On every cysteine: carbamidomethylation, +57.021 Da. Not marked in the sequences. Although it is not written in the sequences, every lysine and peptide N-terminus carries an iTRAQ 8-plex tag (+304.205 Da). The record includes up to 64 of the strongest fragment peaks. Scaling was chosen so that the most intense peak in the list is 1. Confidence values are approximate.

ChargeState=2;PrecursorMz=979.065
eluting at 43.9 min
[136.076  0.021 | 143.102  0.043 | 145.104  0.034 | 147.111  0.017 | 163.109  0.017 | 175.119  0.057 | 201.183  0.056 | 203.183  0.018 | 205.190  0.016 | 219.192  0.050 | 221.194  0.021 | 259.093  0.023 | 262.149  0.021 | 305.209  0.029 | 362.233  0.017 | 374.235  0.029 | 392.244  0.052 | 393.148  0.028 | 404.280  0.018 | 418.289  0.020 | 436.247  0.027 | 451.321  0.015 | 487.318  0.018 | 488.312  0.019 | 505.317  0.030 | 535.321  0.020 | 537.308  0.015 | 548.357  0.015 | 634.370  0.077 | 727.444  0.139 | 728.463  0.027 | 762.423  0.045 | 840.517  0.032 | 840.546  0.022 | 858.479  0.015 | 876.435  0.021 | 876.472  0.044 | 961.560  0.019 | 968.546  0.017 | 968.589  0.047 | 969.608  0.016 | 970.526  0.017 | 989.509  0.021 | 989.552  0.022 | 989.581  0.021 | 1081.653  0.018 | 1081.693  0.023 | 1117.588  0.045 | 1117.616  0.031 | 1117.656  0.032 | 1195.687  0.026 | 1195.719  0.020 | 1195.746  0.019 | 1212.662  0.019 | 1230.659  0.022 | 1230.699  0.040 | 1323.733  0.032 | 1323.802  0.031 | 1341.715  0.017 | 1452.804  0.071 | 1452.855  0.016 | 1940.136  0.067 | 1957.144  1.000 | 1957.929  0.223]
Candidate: SLEQNIQLPAALLSR, confident, 99%
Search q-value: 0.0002
Neutral mass: 1956.115 Da
Order not fixed by the main ion series: P9-A11
Explained peaks: 175.12 is y1, 262.15 is y2, 392.24 is b1, 487.32 is b2-18, 488.31 is y4, 634.37 is b3, 727.44 is y7, 762.42 is b4, 840.52 is y8, 858.48 is b5-18, 876.47 is b5, 961.56 is a6, 968.59 is y9, 989.55 is b6, 1081.69 is y10, 1117.62 is b7, 1195.72 is y11, 1230.70 is b8, 1452.80 is y13, 1957.14 is prec

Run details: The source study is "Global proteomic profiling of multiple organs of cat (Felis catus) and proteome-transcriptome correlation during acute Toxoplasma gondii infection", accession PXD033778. Source organism: Felis catus. Sample details: time: 7 days post-infection. Digestion: trypsin. Analysis was carried out on TripleTOF 5600.